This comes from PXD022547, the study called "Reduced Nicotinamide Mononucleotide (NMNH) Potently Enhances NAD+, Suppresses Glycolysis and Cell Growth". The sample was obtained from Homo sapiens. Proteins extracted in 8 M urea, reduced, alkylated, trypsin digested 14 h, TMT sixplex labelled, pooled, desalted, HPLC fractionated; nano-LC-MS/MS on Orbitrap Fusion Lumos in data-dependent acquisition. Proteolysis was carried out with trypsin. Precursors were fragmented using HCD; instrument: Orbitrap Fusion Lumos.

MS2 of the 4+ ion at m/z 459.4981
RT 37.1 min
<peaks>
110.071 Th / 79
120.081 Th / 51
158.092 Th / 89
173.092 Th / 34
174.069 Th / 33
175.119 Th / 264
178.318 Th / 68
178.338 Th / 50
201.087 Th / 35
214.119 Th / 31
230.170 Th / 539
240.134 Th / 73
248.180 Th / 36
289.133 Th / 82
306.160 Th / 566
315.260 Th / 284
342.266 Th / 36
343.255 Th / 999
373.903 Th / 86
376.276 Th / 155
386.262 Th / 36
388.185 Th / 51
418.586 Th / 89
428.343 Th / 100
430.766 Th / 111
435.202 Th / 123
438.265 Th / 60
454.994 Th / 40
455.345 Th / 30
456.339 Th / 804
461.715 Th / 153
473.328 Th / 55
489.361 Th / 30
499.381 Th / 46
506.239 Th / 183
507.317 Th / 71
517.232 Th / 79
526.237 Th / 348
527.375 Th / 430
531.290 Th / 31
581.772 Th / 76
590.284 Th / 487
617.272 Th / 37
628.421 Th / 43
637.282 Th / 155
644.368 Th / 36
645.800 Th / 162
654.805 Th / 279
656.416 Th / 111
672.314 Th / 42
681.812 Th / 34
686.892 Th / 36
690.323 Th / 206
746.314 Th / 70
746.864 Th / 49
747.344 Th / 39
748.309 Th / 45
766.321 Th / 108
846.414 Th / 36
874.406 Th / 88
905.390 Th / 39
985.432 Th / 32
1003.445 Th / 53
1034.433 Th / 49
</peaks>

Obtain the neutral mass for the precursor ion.
1833.963 Da, which is the difference m/z − 1.00728 multiplied by 4.

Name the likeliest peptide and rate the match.
LLAEK(tmt)EREMAEMR 99%

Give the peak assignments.
158.092 y1-NH3, 175.119 y1, 230.170 whole tag, 289.133 y2-NH3, 306.160 y2, 435.202 y3, 454.994 precursor-H2O 4+, 461.715 y7 2+, 506.239 y4, 517.232 y8-H2O 2+, 526.237 y8 2+, 637.282 y5, 748.309 y6-H2O, 766.321 y6, 905.390 y7-NH3, 1034.433 y8-NH3

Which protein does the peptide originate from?
Prelamin-A/C (LMNA, P02545), residues 337 to 349.